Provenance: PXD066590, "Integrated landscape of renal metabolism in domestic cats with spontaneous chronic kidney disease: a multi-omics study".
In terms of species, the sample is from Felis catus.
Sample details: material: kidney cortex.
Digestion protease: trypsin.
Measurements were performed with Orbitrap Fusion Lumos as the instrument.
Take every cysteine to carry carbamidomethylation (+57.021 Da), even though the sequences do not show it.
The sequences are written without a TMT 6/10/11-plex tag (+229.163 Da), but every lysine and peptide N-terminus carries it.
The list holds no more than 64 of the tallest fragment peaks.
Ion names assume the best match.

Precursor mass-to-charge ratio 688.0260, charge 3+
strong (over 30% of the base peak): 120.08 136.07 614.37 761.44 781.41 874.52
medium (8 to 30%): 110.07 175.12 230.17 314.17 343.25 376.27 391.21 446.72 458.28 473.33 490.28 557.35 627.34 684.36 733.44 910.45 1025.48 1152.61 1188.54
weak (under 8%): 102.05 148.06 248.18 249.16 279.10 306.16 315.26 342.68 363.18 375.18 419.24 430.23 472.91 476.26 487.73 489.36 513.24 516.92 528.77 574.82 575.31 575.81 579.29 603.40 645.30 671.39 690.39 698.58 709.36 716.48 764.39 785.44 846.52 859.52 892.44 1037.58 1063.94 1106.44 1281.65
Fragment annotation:
mz,ion
102.05,imm. E
110.07,imm. H
120.08,imm. F
136.07,imm. Y
175.12,y1+
230.17,intact tag
279.10,int(YD)
306.16,y2+
314.17,y5++
315.26,a1+
342.68,y6++
343.25,b1+
363.18,int(PGHA)
391.21,y7++
419.24,y3+
446.72,y8-H2O++
458.28,b2+
476.26,int(PGHAI)
490.28,y4+
513.24,y9++
557.35,b3+
614.37,b4+
627.34,y5+
684.36,y6+
733.44,a5+
761.44,b5+
764.39,y7-NH3+
781.41,y7+
846.52,a6+
874.52,b6+
892.44,y8-H2O+
910.45,y8+
1025.48,y9+
1037.58,b7+
1152.61,b8+
1188.54,y10+
1281.65,b9+
Top candidate: IDVGFIYDEPGHAIMR
Match probability: 99%
Molecular formula: C91[13C]4H145N22[15N]O26S
Calculated monoisotopic mass: 2061.0556 Da
Error: +0.3 ppm